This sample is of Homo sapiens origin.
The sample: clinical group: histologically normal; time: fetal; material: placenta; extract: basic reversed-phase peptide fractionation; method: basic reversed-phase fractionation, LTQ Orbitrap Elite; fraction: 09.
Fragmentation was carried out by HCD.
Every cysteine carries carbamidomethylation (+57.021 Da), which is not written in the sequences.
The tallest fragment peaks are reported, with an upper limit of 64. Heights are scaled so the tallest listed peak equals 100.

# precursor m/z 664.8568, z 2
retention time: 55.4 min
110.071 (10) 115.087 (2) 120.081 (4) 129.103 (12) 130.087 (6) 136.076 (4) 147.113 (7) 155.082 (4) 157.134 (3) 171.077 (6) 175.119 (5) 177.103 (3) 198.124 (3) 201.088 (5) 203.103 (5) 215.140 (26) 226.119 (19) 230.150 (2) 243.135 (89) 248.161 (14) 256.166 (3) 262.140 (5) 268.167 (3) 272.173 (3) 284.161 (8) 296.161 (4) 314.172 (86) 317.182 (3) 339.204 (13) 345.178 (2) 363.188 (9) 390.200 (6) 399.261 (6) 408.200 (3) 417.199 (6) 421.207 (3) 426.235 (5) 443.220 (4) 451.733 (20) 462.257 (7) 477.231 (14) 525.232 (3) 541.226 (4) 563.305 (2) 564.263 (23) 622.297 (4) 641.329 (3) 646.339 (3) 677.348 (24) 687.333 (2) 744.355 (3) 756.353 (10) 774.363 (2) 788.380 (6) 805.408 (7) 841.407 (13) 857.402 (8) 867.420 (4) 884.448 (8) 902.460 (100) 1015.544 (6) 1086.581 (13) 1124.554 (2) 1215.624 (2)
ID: LEALPQLSSGADK
Est. probability: 0.99
Chemical formula: C57H97N15O21; Monoisotopic mass: 1327.6983 Da; Error: +0.5 ppm; Bond coverage: 11 of 12; Protein match: Exocyst complex component 2 (EXOC2, Q96KP1); Measured neutral mass: 1327.699 Da; Order taken from the database: G10-A11
Fragment ions:
* 147.113 = y1
* 262.140 = y2
* 390.200 = y4
* 477.231 = y5
* 564.263 = y6
* 677.348 = y7
* 805.408 = y8
* 902.460 = y9
* 451.733 = y9++
* 1015.544 = y10
* 1086.581 = y11
* 1215.624 = y12
* 243.135 = b2
* 314.172 = b3
* 129.103 = y1-H2O
* 130.087 = y1-NH3
* 788.380 = y8-NH3
* 884.448 = y9-H2O
* 443.220 = y9-NH3++
* 296.161 = b3-H2O
* 215.140 = a2
* 198.124 = int PQ-CO
* 201.088 = int EA
* 226.119 = int PQ
* 339.204 = int LPQ
* 345.178 = int LSSG
* 426.235 = int PQLS